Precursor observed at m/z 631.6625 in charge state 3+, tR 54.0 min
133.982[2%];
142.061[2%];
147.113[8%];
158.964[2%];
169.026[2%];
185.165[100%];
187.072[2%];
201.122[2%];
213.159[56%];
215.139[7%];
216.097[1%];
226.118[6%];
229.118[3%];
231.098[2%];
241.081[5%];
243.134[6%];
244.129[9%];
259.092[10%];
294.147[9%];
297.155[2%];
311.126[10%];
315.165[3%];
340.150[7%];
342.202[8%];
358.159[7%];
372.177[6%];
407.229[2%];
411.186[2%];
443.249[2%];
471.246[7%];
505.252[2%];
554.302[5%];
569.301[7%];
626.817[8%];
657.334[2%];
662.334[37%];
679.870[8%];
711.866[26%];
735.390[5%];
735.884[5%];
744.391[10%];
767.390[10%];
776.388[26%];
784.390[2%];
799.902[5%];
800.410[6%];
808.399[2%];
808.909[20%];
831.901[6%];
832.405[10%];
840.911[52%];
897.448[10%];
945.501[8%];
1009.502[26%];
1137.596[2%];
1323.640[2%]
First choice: VLEEVADKPQTEFLM[+15.9949]K
Confidence: 0.99
Elemental formula: C84H137N19O28S; Calculated mass: 1891.9601 Da; Precursor mass error: +2.9 ppm; Share of listed intensity explained: 93%; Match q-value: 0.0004; From protein: Tripartite motif-containing protein 72 (TRIM72, Q6ZMU5); Residues: 225-240; Taxon: Homo sapiens; Measured neutral mass: 1891.966 Da; Residues whose order the peaks leave open: P9-Q10, T11-E12
Explained peaks:
185.165	a2
213.159	b2
840.911	y14^2
662.334	y11^2
711.866	y12^2
776.388	y13^2
1009.502	y8
808.909	y14-CH4SO^2
744.391	y13-CH4SO^2
259.092	internal EE
832.405	y14-NH3^2
897.448	y15^2
767.390	y13-H2O^2
244.129	internal DK
294.147	y2
342.202	b3
679.870	y12-CH4SO^2
945.501	y8-CH4SO
147.113	y1
626.817	y10^2
471.246	b4
215.139	internal LE-CO
340.150	internal EEV-H2O
569.301	y9^2
358.159	internal EEV
243.134	internal LE
372.177	internal LEE
226.118	internal PQ
831.901	y14-H2O^2
800.410	b14^2
554.302	y4
241.081	internal EE-H2O
315.165	internal ADK
229.118	internal EV
1137.596	y9
505.252	y8^2
784.390	y6
443.249	a4
201.122	internal EV-CO
231.098	internal TE
187.072	internal AD
407.229	y3

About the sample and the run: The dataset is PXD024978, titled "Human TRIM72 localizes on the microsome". Organism of origin: Homo sapiens. The study asks which vesicles human TRIM72 binds when it is overexpressed in cells. Strep-tagged human TRIM72 was expressed in HEK293T cells and affinity purified, and the microvesicle-containing size exclusion fraction was profiled by proteomics, followed by gene ontology analysis. There is one run and no group comparison. Conditions of this sample: strain: HEK293T; material: TRIM72-bound microvesicle fraction (size exclusion chromatography); genotype: overexpression of 2xStrep-tagged human TRIM72; time: 48 h after transfection; extract: streptactin affinity purification and size exclusion fraction, FASP digest. Proteins were digested with trypsin. Precursors were fragmented using HCD; instrument: Q Exactive.